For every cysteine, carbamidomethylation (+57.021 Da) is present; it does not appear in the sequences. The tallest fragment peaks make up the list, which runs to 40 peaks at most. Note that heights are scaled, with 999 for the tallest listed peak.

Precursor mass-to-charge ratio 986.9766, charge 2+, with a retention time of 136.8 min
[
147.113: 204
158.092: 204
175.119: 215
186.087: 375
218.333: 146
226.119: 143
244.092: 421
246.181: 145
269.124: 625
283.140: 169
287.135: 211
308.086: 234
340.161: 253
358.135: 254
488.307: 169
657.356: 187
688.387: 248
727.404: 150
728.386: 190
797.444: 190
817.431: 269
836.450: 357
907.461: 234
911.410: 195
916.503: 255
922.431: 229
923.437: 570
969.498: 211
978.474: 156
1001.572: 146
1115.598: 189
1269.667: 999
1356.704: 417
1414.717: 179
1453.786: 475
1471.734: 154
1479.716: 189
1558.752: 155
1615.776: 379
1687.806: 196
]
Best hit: NATAGSDSPGQAVEAEEIVK [very high]
PTMs: none | Chemical formula: C81H133N23O34 | Monoisotopic mass: 1971.9385 Da | Mass error: +0.1 ppm | Intensity explained: 51% | Bond coverage: 14 of 19 | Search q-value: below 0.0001 | Protein: CTD small phosphatase-like protein 2-A (ctdspl2a, Q08BB5) | Taxon: Danio rerio | Precursor neutral mass: 1971.939 Da
Annotation:
y1 147.113
a2 158.092
b2 186.087
y2 246.181
b3-H2O 269.124
int PGQ 283.140
b3 287.135
b4-H2O 340.161
y4 488.307
y6 688.387
y7 817.431
y8 916.503
y10 1115.598
y12 1269.667
y13 1356.704
y14 1471.734
y15 1558.752
y16 1615.776

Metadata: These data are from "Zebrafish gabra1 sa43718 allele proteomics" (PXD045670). Species of origin: Danio rerio. Experimental condition: material: whole brain homogenate. Peptides were generated by digestion with trypsin. The instrument in this experiment was Q Exactive.